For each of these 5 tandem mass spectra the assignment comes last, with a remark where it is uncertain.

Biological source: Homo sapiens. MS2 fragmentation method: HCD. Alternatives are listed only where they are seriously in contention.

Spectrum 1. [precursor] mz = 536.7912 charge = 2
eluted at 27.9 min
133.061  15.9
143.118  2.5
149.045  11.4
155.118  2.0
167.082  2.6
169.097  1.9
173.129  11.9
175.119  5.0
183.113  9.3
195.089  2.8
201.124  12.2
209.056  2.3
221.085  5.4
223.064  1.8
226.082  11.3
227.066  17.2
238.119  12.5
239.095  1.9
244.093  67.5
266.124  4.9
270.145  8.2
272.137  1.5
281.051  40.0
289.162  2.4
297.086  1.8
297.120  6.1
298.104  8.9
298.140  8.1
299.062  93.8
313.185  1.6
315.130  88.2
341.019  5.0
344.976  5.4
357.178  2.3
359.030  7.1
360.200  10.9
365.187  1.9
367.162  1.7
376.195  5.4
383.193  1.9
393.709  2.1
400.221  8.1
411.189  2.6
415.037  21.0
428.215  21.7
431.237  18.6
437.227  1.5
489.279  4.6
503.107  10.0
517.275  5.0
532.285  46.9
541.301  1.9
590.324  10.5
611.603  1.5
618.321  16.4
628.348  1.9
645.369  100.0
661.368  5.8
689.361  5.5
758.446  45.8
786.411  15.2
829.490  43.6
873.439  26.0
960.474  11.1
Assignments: y1 +R at 175.119, y2 +N at 289.162, y3 +A at 360.200, y4 +A at 431.237, y5 +T at 532.285, y6 +L at 645.369, y7 +I at 758.446, y8 +A at 829.490, b2 +N[+0.9840]Q at 244.093, b3 +A at 315.130, b4 +I at 428.215, b5 +L at 541.301, y2-17 at 272.137, y6-17 at 628.348, b2-18 at 226.082, b2-17 at 227.066, b3-18 at 297.120, b3-17 at 298.104, b4-17 at 411.189, a4 at 400.221, internal QAI at 313.185
Best match: N[+0.9840]QAILTAANR (0.60); or NQ[+0.9840]AILTAANR (0.40)
Too few site-determining ions to place the modification firmly.

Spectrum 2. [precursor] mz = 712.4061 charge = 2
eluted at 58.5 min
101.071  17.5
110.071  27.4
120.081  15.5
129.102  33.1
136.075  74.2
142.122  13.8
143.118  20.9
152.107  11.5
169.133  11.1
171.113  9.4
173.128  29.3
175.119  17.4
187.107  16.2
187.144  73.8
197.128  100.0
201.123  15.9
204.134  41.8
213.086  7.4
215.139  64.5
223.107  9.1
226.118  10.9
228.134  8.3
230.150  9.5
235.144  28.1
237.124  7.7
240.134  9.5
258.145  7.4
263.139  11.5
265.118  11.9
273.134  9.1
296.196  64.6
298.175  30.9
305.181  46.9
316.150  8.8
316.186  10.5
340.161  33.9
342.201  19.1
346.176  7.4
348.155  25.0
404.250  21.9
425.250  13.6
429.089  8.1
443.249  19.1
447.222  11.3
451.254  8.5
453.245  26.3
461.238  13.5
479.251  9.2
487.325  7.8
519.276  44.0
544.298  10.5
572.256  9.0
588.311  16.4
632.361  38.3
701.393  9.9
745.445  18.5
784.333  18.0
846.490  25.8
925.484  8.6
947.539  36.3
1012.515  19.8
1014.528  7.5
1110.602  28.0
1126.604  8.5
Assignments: y2 +KG at 204.134, y3 +T at 305.181, y4 +V at 404.250, y5 +D at 519.276, y6 +I at 632.361, y7 +L at 745.445, y8 +T at 846.490, y9 +T at 947.539, y10 +Y at 1110.602, b2 +LT at 215.139, y2-17 at 187.107, b2-18 at 197.128, b3-18 at 296.196, a2 at 187.144, internal TV-28 at 173.128, internal TV at 201.123, internal TK at 230.150, internal VY-28 at 235.144, internal YT-28 at 237.124, internal VY at 263.139, internal YT at 265.118, internal TTL-18 at 298.175, internal DVT at 316.150, internal TTL at 316.186, internal LID at 342.201, internal TLID at 443.249, internal YTTL at 479.251, Imm-Y at 136.075
Best match: LTVYTTLIDVTKG (0.99)
Theoretical neutral mass: 1422.7970 Da
Precursor error: +0.5 ppm

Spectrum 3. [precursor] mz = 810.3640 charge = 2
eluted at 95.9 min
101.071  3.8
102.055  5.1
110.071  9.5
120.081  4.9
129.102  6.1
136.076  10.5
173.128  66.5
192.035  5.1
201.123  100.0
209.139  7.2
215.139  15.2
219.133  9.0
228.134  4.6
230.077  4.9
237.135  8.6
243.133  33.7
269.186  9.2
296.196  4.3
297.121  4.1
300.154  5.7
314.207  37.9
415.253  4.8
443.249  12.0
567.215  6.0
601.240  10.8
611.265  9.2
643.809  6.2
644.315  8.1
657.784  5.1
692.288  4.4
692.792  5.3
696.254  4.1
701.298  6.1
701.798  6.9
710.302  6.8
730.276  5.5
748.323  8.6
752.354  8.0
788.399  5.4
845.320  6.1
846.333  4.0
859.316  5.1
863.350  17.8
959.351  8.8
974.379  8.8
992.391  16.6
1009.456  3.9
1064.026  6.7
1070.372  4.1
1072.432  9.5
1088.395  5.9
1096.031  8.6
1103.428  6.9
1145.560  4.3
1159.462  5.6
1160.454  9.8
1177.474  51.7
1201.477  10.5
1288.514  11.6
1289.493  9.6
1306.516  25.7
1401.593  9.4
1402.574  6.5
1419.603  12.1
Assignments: y2 +LS at 219.133, y5 +YNN[+0.9840] at 611.265, y6 +H at 748.323, y7 +D at 863.350, y8 +E at 992.391, y10 +GQ at 1177.474, y11 +E at 1306.516, y12 +L at 1419.603, y12^2 at 710.302, b2 +SL at 201.123, b3 +L at 314.207, b4 +E at 443.249, b9 at 1009.456, b12 +YNN[+0.9840] at 1401.593, b12^2 at 701.298, y8-18 at 974.379, y9-17 at 1103.428, y10-18 at 1159.462, y10-17 at 1160.454, y11-18 at 1288.514, y11-17 at 1289.493, y12-17 at 1402.574, b3-18 at 296.196, b12-18^2 at 692.288, b12-17^2 at 692.792, a2 at 173.128, a4 at 415.253, internal LE-28 at 215.139, internal NN[+0.9840] at 230.077, internal LE at 243.133, internal LEG at 300.154, Imm-Q at 101.071, Imm-E at 102.055, Imm-H at 110.071, Imm-Y at 136.076, b12^2 M+1 at 701.798
Best match: SLLEGQEDHYNN[+0.9840]LS (0.50); or SLLEGQEDHYN[+0.9840]NLS (0.45)
Too few site-determining ions to place the modification firmly.

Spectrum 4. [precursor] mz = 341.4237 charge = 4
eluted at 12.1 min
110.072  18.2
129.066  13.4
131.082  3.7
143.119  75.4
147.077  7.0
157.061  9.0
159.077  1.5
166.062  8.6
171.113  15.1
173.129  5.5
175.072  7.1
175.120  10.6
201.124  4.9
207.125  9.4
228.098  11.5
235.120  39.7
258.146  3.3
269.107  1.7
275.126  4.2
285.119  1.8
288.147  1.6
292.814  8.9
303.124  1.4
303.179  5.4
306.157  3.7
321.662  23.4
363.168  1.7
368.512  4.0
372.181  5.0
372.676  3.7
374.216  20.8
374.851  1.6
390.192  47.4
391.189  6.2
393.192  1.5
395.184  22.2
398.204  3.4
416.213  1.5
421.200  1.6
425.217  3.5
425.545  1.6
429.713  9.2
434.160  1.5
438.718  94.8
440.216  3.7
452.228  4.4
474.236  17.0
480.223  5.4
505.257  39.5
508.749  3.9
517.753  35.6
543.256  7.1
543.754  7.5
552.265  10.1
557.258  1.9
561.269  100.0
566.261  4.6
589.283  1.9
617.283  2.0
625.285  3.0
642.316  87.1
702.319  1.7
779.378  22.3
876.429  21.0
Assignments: y1 +R at 175.120, y2 +Q at 303.179, y3 +A at 374.216, y4 +M at 505.257, y5 +H at 642.316, y5^2 at 321.662, y6 +H at 779.378, y6^2 at 390.192, y7 +P at 876.429, y7^2 at 438.718, y7^3 at 292.814, y8^2 +A at 474.236, y9^2 +S at 517.753, y10^2 +S at 561.269, b2 +AG at 129.066, b5 +LSS at 416.213, b9^2 at 429.713, y5-17 at 625.285, y9-18^2 at 508.749, y10-18^2 at 552.265, b5-18 at 398.204, internal SA-28 at 131.082, internal GL-28 at 143.119, internal SS-28 at 147.077, internal SS-18 at 157.061, internal SA at 159.077, internal GL at 171.113, internal LS-28 at 173.129, internal SS at 175.072, internal LS at 201.124, internal PH-28 at 207.125, internal PH at 235.120, internal GLS at 258.146, internal HM at 269.107, internal HH at 275.126, internal APH at 306.157, internal PHH at 372.181, internal SAPH at 393.192, internal PHHMAQ at 702.319, Imm-H at 110.072
Best match: AGLSSAPHHMAQR (0.99)
Theoretical neutral mass: 1361.6623 Da
Precursor error: +2.5 ppm

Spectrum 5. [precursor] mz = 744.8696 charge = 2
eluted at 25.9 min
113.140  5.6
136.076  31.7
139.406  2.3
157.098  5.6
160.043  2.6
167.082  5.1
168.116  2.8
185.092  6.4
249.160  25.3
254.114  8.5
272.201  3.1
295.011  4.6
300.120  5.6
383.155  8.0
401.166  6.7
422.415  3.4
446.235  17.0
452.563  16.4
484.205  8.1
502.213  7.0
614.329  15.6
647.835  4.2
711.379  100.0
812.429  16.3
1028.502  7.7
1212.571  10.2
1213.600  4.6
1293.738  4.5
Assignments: y4 at 446.235, y6 +PA at 614.329, y7 +P at 711.379, y8 +T at 812.429, y10 +SE at 1028.502, y12 +PS at 1212.571, a2 at 249.160, internal PS-28 at 157.098, internal PS-18 at 167.082, internal PS at 185.092, internal PSSE at 401.166, internal PSSET at 502.213, Imm-Y at 136.076
Best match: YIPSSETPPAPSSR (0.90)
Theoretical neutral mass: 1487.7256 Da
Precursor error: -0.7 ppm